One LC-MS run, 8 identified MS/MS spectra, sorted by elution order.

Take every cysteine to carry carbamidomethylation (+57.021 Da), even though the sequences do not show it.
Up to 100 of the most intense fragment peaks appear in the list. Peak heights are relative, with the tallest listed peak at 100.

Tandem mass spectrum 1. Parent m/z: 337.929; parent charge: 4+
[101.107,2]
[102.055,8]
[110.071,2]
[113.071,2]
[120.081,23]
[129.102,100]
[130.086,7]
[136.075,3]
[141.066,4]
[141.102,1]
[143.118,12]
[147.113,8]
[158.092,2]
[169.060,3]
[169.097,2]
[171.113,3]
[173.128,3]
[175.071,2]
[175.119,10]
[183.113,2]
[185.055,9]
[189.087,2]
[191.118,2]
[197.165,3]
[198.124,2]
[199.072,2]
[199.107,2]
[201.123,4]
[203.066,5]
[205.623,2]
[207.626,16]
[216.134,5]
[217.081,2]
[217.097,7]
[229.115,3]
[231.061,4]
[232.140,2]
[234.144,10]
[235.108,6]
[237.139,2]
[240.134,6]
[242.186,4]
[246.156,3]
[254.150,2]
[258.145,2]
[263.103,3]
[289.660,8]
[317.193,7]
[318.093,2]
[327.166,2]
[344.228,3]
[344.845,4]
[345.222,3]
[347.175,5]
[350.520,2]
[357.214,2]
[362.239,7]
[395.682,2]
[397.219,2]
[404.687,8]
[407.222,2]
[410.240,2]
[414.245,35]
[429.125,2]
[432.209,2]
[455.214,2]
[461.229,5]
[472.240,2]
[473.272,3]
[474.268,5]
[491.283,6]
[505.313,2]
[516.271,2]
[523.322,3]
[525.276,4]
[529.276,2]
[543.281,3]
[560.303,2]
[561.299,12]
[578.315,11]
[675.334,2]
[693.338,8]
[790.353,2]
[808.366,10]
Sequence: EGLKLDDSEKSK [almost certain, 99%]
Monoisotopic mass: 1347.6882 Da
Matched intensity: 51%
Source protein: HSP90B (MEDL_30224, A0A8S3SEB5)
Taxon: Mytilus edulis
Peaks accounted for:
101.11  imm. K
102.06  a1
129.10  y1-18
130.09  y1-17
147.11  y1
169.06  b2-18
205.62  b4-18(2+)
216.13  y2-18
234.14  y2
237.14  y4-18(2+)
289.66  y5(2+)
318.09  int(DDS)
344.23  y3-18
347.18  y6(2+)
350.52  y9(3+)
357.21  int(KLD)
362.24  y3
395.68  y7-18(2+)
404.69  y7(2+)
407.22  y11(3+)
410.24  b4-18
432.21  int(SEKS)
461.23  y8(2+)
472.24  int(KLDD)
473.27  y4-18
491.28  y4
516.27  y9-18(2+)
523.32  b5-18
525.28  y9(2+)
560.30  y5-18
578.32  y5
675.33  y6-18
693.34  y6
790.35  y7-18
808.37  y7

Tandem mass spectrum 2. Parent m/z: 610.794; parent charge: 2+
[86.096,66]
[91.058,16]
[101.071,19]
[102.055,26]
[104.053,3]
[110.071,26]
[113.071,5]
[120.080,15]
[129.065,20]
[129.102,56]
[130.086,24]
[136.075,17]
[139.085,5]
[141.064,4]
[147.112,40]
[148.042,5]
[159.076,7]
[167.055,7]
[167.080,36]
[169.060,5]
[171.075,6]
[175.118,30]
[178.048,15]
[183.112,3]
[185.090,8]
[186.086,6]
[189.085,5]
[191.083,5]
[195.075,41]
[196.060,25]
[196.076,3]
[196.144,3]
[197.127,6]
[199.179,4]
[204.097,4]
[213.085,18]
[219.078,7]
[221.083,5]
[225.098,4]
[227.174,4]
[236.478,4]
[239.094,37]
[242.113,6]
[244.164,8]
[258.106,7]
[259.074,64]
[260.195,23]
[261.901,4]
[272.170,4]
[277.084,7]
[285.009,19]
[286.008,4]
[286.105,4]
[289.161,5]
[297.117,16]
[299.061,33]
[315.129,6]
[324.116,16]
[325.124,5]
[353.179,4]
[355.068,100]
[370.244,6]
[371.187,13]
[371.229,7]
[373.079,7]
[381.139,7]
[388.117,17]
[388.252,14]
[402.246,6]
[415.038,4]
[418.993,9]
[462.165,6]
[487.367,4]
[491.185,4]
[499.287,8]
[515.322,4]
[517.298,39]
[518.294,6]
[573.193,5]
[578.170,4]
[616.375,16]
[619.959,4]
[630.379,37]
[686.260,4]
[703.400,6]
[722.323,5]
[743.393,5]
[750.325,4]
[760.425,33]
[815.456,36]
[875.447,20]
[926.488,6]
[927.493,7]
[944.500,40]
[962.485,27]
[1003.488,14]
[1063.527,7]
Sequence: EM[+15.9949]EGQIEQLK [almost certain, 99%]
Monoisotopic mass: 1219.5755 Da
Matched intensity: 42%
Source protein: ATAD3A_B (MEDL_49140, A0A8S3TS71)
Taxon: Mytilus edulis
Peaks accounted for:
86.10  imm. L/I
101.07  imm. Q
102.06  a1
104.05  imm. M
129.10  y1-18
130.09  y1-17
147.11  y1
213.09  b2-64
259.07  b2-18
260.20  y2
277.08  b2
297.12  int(EGQ-18)
315.13  int(EGQ)
370.24  y3-18
371.23  y3-17
388.12  b3-18
388.25  y3
462.17  int(M[+15.9949]EGQ)
499.29  y4-18
517.30  y4
573.19  b5-18
630.38  y5
815.46  y7
926.49  y8-18
927.49  y8-18 isotope
944.50  y8
Probably mixed in: ASTSDGSTILNR/2 at m/z 611.31, with b2 159.08, y1 175.12, y2 289.16, y3 402.25, y5 616.38, y7 760.43, y9 962.49, y10 1063.53

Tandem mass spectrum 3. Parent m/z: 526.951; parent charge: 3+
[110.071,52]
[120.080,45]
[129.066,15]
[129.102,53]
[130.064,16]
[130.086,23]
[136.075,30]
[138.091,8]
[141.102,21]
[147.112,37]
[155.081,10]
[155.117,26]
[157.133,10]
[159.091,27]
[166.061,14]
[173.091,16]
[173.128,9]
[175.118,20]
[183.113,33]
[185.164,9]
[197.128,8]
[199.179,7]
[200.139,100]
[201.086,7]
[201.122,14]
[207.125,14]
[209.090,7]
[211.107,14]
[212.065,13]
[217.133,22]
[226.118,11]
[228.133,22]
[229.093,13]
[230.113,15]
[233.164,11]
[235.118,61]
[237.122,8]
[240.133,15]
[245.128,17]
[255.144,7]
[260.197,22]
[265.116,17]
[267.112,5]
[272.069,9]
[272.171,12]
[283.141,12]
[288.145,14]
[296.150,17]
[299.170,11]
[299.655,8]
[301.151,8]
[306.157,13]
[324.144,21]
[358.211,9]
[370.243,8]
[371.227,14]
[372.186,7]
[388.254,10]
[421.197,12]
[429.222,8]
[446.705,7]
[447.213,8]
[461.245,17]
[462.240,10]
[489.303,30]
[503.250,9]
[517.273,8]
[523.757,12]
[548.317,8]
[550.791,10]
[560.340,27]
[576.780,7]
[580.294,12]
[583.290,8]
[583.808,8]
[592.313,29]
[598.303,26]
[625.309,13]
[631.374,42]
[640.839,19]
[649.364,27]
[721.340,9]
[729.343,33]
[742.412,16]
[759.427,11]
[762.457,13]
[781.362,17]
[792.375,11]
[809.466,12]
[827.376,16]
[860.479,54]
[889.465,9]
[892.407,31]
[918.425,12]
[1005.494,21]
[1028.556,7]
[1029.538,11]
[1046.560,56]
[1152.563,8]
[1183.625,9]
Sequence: NLAPHWTQAATQLK [almost certain, 99%]
Monoisotopic mass: 1577.8314 Da
Matched intensity: 43%
Source protein: protein disulfide-isomerase (MEDL_3783, A0A8S3PWP0)
Taxon: Mytilus edulis
Peaks accounted for:
110.07  imm. H
129.10  y1-18
130.09  y1-17
147.11  y1
159.09  imm. W
200.14  a2
211.11  b2-17
228.13  b2
260.20  y2
283.14  int(TQA-18)
299.17  b3
301.15  int(TQA)
306.16  int(APH)
370.24  y3-18
371.23  y3-17
372.19  int(TQAA)
388.25  y3
421.20  int(PHW)
489.30  y4
560.34  y5
592.31  y10(2+)
631.37  y6
640.84  y11(2+)
721.34  int(PHWTQA)
742.41  y7-17
759.43  y7
860.48  y8
1028.56  y9-18
1029.54  y9-17
1046.56  y9
1183.63  y10

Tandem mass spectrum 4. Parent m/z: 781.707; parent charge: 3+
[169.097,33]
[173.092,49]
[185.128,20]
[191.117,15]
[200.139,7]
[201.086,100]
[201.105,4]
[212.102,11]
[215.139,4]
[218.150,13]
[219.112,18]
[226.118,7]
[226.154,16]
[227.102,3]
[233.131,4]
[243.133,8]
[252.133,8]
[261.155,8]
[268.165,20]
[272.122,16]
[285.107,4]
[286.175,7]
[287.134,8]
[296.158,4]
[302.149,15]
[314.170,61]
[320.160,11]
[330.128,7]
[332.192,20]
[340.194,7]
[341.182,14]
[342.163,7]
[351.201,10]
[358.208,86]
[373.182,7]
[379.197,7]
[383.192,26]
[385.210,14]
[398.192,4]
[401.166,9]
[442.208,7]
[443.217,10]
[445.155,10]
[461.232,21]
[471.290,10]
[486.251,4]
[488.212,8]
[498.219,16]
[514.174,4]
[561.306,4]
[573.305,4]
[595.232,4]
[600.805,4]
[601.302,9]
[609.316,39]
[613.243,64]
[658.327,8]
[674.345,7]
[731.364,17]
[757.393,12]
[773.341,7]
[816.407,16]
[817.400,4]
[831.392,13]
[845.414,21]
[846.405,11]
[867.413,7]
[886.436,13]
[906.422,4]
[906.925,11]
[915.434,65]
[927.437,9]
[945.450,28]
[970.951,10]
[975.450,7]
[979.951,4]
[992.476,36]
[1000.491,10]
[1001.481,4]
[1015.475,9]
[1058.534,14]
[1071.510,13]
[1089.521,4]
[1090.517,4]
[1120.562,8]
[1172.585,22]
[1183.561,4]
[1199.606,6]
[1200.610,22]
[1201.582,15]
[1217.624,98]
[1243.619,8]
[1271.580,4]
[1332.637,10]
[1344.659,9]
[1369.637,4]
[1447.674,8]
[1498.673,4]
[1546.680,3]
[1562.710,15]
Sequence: AELAEPAVDDDPKFNGNVENAK [almost certain, 99%]
Monoisotopic mass: 2342.1026 Da
Matched intensity: 63%
Peaks accounted for:
169.10  int(PA)
173.09  a2
185.13  int(LA)
200.14  y2-18
201.09  b2
215.14  int(EL-28)
218.15  y2
226.15  int(PK)
227.10  int(EP)
243.13  int(EL)
268.17  int(PAV)
286.18  a3
296.16  b3-18
314.17  b3
330.13  int(VDD)
332.19  y3
341.18  int(DPK)
383.19  int(PAVD)
385.21  b4
401.17  int(AVDD)
445.16  int(VDDD)
461.23  y4
498.22  int(PAVDD)
600.81  y11-17(2+)
609.32  y11(2+)
613.24  int(PAVDDD)
658.33  int(PKFNGN)
674.35  y6
731.36  y7
773.34  y14-17(2+)
831.39  y15(2+)
845.41  y8
906.42  y17-18(2+)
906.93  y17-17(2+)
915.43  y17(2+)
970.95  y18-18(2+)
975.45  y9-17
979.95  y18(2+)
992.48  y9
1015.48  y19(2+)
1120.56  y10
1199.61  y11-18
1217.62  y11
1332.64  y12
1447.67  y13
1562.71  y14

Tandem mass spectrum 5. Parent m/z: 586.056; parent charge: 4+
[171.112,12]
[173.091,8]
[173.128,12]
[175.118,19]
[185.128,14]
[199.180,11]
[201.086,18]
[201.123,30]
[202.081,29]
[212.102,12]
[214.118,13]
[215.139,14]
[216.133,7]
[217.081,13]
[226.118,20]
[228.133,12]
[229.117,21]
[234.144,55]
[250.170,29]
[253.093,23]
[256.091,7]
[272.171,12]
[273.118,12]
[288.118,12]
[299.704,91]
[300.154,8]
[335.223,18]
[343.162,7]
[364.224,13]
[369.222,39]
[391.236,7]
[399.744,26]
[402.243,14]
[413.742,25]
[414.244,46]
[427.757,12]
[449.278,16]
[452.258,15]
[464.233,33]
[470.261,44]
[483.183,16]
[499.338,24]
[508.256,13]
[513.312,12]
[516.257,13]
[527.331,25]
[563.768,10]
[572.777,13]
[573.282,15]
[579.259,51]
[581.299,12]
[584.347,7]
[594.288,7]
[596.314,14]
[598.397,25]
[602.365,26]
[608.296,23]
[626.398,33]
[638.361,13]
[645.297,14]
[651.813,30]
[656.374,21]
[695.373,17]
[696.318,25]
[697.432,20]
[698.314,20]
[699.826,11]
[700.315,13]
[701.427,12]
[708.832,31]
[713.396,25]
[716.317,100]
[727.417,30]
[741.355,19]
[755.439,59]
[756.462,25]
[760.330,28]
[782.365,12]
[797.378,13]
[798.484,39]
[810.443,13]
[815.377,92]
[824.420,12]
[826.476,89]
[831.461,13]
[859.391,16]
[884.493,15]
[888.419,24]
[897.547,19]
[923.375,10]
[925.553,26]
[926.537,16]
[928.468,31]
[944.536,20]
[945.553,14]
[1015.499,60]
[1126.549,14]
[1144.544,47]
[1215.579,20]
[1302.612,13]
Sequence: RKEIVEAVNSAESIVHDTESK [almost certain, 99%]
Monoisotopic mass: 2340.1921 Da
Matched intensity: 59%
Source protein: DnaK (MEDL_37204, A0A8S3T4L3)
Taxon: Mytilus edulis
Peaks accounted for:
171.11  int(AV)
173.09  y3-18(2+)
173.13  int(SI-28)
201.09  int(EA)
201.12  int(SI)
202.08  int(NS)
214.12  int(VN)
216.13  y2-18
217.08  int(ES)
229.12  int(VE)
234.14  y2
253.09  int(HD)
273.12  int(NSA)
288.12  int(SAE)
300.15  int(VEA)
369.22  b6-18(2+)
413.74  b7(2+)
414.24  b3
464.23  y4
483.18  int(HDTE)
499.34  a4
508.26  y9(2+)
527.33  b4
563.77  y10-18(2+)
572.78  y10(2+)
573.28  y10(2+) isotope
579.26  y5
608.30  y11(2+)
626.40  b5
651.81  y12(2+)
698.31  y6-18
699.83  y13-18(2+)
700.32  y13-17(2+)
708.83  y13(2+)
716.32  y6
755.44  b6
797.38  y7-18
798.48  a7
815.38  y7
826.48  b7
897.55  a8
925.55  b8
928.47  y8
1015.50  y9
1126.55  y10-18
1144.54  y10
1215.58  y11
1302.61  y12

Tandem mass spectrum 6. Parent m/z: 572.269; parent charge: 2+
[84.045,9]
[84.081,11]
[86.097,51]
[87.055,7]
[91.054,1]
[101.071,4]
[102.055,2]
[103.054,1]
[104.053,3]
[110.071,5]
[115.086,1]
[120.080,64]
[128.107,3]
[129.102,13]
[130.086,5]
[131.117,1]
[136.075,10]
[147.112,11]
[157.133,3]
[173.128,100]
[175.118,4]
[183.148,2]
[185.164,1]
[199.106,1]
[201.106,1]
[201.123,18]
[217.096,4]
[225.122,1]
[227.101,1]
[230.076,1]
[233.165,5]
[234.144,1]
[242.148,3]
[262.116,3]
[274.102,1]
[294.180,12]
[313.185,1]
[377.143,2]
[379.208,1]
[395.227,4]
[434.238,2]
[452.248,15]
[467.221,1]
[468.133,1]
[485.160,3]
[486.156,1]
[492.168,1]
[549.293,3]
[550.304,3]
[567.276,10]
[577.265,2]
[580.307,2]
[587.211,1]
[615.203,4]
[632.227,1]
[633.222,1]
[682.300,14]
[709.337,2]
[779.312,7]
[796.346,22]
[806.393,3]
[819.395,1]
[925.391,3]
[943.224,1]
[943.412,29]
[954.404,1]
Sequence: SLFNDDGTFK [almost certain, 99%]
Monoisotopic mass: 1142.5244 Da
Matched intensity: 80%
Source protein: TST (MEDL_46902, A0A8S3TKD5)
Taxon: Mytilus edulis
Peaks accounted for:
84.08  imm. K-17
86.10  imm. L/I
87.06  imm. N
120.08  imm. F
129.10  y1-18
130.09  y1-17
147.11  y1
173.13  a2
201.12  b2
230.08  int(ND)
262.12  int(FN)
274.10  int(DGT)
294.18  y2
377.14  int(FND)
395.23  y3
434.24  y4-18
452.25  y4
492.17  int(FNDD)
567.28  y5
577.27  b5
682.30  y6
779.31  y7-17
796.35  y7
943.41  y8

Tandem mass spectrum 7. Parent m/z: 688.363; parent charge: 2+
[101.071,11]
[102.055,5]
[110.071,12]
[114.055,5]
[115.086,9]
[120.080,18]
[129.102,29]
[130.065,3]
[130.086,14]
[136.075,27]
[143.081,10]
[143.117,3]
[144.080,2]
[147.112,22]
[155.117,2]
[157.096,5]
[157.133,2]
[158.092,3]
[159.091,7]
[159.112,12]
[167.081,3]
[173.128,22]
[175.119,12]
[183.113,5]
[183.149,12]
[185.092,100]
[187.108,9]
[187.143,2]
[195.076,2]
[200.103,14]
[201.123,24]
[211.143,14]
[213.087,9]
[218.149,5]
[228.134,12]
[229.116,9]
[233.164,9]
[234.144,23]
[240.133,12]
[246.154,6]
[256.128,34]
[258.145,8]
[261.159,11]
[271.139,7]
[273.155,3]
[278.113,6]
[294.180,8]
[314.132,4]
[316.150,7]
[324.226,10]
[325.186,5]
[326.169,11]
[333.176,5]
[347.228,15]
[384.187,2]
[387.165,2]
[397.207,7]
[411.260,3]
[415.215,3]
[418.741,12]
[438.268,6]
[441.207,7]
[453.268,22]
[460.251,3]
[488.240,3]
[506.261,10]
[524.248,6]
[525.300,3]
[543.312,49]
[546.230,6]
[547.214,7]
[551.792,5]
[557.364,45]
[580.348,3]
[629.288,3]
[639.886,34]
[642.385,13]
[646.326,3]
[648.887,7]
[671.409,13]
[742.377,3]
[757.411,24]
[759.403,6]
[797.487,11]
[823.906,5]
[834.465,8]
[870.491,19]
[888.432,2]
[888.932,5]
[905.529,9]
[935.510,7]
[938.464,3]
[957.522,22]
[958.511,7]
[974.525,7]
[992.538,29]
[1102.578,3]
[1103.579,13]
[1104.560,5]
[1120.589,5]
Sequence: [+42.0106]-AAAQGTYNPLLSK [almost certain, 99%]
Monoisotopic mass: 1374.7143 Da
Matched intensity: 43%
Source protein: BAX (MEDL_7787, A0A8S3Q714)
Taxon: Mytilus edulis
Peaks accounted for:
101.07  imm. Q
114.06  b1
129.10  y1-18
130.09  y1-17
136.08  imm. Y
147.11  y1
157.10  a2
167.08  b2-18
185.09  b2
228.13  a3
234.14  y2
256.13  b3
271.14  int(AAQ)
324.23  int(PLL)
325.19  int(NPL)
347.23  y3
384.19  b4
411.26  int(PLLS)
438.27  int(NPLL)
441.21  b5
524.25  b6-18
551.79  y10-18(2+)
557.36  y5
671.41  y6
834.47  y7
935.51  y8
974.53  y9-18
992.54  y9
1102.58  y10-18
1103.58  y10-17
1120.59  y10

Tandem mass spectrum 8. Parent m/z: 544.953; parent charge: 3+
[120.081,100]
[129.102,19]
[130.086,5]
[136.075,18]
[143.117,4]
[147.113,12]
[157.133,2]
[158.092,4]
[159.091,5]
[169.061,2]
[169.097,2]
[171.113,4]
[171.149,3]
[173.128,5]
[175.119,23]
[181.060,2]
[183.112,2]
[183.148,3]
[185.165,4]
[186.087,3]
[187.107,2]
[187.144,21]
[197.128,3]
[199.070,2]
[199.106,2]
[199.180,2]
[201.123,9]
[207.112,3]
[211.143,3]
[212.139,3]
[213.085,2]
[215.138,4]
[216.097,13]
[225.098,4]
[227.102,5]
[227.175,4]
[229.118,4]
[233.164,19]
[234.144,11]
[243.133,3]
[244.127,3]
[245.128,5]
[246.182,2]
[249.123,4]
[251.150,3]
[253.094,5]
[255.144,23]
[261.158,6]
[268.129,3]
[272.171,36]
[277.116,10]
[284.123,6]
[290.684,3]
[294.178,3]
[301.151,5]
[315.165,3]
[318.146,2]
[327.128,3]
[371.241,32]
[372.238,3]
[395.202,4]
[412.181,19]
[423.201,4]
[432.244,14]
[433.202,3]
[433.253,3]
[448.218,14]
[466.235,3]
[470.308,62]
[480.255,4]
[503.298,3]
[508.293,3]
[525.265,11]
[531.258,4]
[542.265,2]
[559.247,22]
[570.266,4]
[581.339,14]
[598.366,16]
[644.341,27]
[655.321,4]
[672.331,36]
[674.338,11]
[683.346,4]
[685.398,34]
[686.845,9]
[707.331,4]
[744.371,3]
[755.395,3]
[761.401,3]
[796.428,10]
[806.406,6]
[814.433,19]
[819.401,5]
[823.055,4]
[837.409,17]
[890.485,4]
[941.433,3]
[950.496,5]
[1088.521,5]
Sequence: FPEGQIFESQVVPR [almost certain, 99%]
Monoisotopic mass: 1631.8308 Da
Matched intensity: 62%
Source protein: Ig-like domain-containing protein (MEDL_46738, A0A8S3TW36)
Taxon: Mytilus edulis
Peaks accounted for:
120.08  imm. F
158.09  y1-17
175.12  y1
186.09  int(GQ)
197.13  int(VP)
199.11  int(PE-28)
216.10  int(SQ)
227.10  int(PE)
233.16  int(IF-28)
245.13  b2
249.12  int(FE-28)
255.14  y2-17
261.16  int(IF)
272.17  y2
277.12  int(FE)
284.12  int(PEG)
315.17  int(SQV)
371.24  y3
412.18  int(PEGQ)
470.31  y4
525.27  int(PEGQI)
531.26  a5
559.25  b5
581.34  y5-17
598.37  y5
644.34  a6
672.33  b6
685.40  y6
796.43  y7-18
814.43  y7
819.40  b7

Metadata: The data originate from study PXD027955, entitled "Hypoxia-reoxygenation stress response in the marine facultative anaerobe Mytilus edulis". Sample: Mytilus edulis. The sample: material: digestive gland mitochondria; extract: phosphoprotein enrichment; treatment: normoxic control. Proteins were subjected to digestion with trypsin. Instrument for these spectra: Q Exactive.